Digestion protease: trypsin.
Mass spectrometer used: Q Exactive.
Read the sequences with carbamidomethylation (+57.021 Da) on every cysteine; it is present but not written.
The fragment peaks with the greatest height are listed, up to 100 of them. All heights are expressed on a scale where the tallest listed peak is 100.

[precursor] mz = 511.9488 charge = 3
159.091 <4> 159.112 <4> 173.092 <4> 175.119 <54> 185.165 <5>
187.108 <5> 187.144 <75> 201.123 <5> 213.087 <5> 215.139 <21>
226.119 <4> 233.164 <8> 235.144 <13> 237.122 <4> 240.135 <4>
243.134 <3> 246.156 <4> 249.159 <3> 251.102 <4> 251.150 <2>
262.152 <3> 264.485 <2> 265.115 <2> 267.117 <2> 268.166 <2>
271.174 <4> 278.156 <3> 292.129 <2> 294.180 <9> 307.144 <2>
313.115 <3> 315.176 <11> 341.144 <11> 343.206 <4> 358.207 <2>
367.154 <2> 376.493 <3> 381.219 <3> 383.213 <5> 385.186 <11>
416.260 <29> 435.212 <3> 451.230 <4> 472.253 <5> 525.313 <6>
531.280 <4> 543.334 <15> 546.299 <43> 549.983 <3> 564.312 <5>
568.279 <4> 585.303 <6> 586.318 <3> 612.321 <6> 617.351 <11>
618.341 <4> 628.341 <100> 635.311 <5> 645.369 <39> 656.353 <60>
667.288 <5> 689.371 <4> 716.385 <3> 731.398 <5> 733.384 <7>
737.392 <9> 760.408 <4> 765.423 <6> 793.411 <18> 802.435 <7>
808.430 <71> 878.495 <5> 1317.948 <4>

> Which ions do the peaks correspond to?
175.119 is y1 +R; 416.260 is y3 +QL; 628.341 is y5 +PD; 525.313 is b5; 656.353 is b6 +M; 793.411 is b7 +H; 271.174 is y2-NH3; 341.144 is int(PDQ)

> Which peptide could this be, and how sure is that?
  GRPITMHIPDQLR, probability 99%